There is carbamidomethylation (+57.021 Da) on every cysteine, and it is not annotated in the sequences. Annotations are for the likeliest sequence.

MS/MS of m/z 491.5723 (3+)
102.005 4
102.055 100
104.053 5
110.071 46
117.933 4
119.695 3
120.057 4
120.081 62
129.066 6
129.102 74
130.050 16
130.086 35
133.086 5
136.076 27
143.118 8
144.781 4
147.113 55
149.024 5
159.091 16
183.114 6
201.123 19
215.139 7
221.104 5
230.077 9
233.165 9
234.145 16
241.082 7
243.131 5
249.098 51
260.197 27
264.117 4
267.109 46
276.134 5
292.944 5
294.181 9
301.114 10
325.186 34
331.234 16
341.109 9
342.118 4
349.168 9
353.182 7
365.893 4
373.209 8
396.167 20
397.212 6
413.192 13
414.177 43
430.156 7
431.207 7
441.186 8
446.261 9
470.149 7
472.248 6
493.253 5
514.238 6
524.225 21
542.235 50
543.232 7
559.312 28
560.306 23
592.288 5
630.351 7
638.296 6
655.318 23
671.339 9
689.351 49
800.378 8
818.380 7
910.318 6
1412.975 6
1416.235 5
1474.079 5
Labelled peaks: 147.113 = y(1) +K | 260.197 = y(2) +L | 331.234 = y(3) +A | 446.261 = y(4) +D | 560.306 = y(5) +N | 689.351 = y(6) +E | 267.109 = b(2) +EH | 414.177 = b(3) +F | 542.235 = b(4) +Q | 655.318 = b(5) +L | 129.102 = y(1)-H2O | 130.086 = y(1)-NH3 | 671.339 = y(6)-H2O | 800.378 = y(7)-H2O | 249.098 = b(2)-H2O | 396.167 = b(3)-H2O | 524.225 = b(4)-H2O | 638.296 = b(5)-NH3 | 102.055 = a(1) | 514.238 = a(4) | 215.139 = int LE-CO | 230.077 = int ND | 243.131 = int LE | 276.134 = int FQ | 301.114 = int NDA | 413.192 = int HFQ | 430.156 = int ENDA | 110.071 = immonium H | 120.081 = immonium F
Sequences that fit: {"EHFQLEENDALK": 0.99}
Mods: none | Elemental formula: C64H97N17O23 | Monoisotopic mass: 1471.6943 Da | Precursor mass error: +0.5 ppm | Bonds covered: 10 of 11 | Observed mass: 1471.695 Da

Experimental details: Recorded for this sample: organism: Helicobacter pylori. Peptides were generated by digestion with trypsin.